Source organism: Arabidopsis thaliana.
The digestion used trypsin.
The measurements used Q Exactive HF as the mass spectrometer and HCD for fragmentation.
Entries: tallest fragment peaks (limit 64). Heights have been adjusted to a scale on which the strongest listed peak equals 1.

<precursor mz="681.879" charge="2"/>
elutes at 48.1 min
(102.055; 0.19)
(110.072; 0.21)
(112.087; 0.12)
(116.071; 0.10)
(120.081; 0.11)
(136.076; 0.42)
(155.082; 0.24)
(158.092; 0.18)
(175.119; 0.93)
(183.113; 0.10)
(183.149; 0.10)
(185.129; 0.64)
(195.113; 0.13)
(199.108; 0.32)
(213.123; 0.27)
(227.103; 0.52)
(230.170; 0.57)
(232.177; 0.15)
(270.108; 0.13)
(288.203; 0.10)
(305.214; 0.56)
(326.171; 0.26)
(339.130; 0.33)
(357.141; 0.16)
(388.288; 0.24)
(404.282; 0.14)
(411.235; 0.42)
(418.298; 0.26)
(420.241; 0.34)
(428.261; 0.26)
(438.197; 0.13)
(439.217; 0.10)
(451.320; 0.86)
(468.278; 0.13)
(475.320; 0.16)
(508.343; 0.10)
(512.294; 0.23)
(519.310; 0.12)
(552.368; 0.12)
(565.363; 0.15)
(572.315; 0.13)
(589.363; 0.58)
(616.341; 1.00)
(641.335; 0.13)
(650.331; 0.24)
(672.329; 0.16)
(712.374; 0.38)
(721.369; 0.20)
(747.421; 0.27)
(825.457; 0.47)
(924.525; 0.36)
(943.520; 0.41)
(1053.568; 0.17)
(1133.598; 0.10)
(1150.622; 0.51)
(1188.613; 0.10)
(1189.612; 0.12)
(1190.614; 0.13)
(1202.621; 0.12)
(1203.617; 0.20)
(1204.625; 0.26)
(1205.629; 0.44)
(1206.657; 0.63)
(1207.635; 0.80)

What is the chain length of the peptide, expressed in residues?
Its length is 10 residues.

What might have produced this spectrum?
(+304.21)-DVLDSTPGVR (99%)

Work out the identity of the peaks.
y1+ 175.119
y4+ 428.261
y6+ 616.341
y9+ 943.520
b1+ 420.241
b2+ 519.310
b4+ 747.421
y1-NH3+ 158.092
y4-NH3+ 411.235
imm. R-NH3 112.087
cleaved tag 305.214

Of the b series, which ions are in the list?
b1, b2 and b4.

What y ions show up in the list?
y1, y4, y6 and y9.